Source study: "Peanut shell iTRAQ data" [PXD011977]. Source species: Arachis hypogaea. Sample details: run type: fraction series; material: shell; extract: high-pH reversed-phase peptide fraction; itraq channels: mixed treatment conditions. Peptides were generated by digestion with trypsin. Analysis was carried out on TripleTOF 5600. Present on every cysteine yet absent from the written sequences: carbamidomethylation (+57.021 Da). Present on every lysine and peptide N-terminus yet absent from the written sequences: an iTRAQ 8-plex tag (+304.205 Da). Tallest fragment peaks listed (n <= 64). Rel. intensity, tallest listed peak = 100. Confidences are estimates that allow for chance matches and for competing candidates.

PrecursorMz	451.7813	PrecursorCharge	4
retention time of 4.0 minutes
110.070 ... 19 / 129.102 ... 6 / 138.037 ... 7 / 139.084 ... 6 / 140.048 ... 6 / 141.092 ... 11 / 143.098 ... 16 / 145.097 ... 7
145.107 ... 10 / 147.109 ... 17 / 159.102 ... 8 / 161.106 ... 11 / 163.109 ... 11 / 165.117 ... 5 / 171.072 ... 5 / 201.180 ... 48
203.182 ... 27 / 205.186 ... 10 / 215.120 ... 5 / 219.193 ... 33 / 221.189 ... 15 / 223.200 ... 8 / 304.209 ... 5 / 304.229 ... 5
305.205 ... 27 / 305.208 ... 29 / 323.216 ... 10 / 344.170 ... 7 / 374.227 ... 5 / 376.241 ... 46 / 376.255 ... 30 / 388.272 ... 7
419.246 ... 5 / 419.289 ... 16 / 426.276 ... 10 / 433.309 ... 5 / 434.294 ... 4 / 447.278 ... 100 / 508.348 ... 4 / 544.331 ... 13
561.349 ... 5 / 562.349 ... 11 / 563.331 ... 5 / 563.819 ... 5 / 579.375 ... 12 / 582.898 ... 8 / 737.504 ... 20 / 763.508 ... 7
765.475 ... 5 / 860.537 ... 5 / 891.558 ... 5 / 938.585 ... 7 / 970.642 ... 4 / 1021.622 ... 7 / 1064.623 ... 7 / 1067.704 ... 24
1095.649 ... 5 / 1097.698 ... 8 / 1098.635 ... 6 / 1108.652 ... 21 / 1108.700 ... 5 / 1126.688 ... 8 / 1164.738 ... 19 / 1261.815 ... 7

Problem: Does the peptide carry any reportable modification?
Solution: No, there is none to report.

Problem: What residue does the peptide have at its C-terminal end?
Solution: Residue: lysine (K).

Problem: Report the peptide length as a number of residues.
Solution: Its length is 8 residues.

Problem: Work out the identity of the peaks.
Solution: 579.375 is y2+ +QK, 765.475 is y4+ +SV, 737.504 is b1+ +K, 426.276 is b2++ +N, 938.585 is b3+ +S, 1126.688 is b5+ +TS, 433.309 is y1-H2O+, 434.294 is y1-NH3+, 562.349 is y2-NH3+, 1021.622 is b4-H2O+, 1108.652 is b5-H2O+, 447.278 is precursor-H2O++++

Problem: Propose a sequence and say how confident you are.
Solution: KNSTSVQK
Confidence in the match: almost certain, 99%
Alternative assignments: none

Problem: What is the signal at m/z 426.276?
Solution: The peak at m/z 426.276 is assigned to b2++, which represents the first 2 residues (KN), charge 2+.

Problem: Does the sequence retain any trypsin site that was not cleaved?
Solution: Count: 1. Location: after K1.